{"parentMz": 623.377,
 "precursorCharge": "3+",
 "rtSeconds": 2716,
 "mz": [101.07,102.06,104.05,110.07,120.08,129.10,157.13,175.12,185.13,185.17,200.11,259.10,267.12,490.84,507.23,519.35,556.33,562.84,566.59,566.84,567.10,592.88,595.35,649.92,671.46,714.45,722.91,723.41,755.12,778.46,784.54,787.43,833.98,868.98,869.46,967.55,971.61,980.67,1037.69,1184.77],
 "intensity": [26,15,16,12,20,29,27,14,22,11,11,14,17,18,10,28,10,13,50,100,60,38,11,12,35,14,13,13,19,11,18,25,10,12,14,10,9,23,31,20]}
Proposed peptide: IAQEEIFGPVLALIKAR
Probability correct: 0.99
PTMs: none | Theoretical neutral mass: 1867.0931 Da | Explained intensity: 41% | Cleavages seen: 8 of 16 | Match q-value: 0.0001 | Taxon: Acididesulfobacillus acetoxydans | Order not fixed by the main ion series: I1-A2, E4-I6, P9-V10, A12-A16
What each peak is: 101.07 is immonium Q | 102.06 is immonium E | 120.08 is immonium F | 157.13 is a2+ | 175.12 is y1+ | 185.13 is b2+ | 490.84 is y9++ | 519.35 is y10++ | 592.88 is y11++ | 671.46 is y6+ | 778.46 is y14++ | 784.54 is y7+ | 833.98 is y15-NH3++ | 980.67 is y9+ | 1037.69 is y10+ | 1184.77 is y11+

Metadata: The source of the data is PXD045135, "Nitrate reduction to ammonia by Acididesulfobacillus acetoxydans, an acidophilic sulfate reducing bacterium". Biological source: Acididesulfobacillus acetoxydans. Conditions of this sample: strain: DSM 29876; material: cells; medium: anoxic basal medium with glycerol and yeast extract; time: mid-exponential phase; treatment: sulfate as electron acceptor (20 mM sulfate). Digestion protease: trypsin. Mass spectrometer Orbitrap Exploris 480, fragmentation HCD.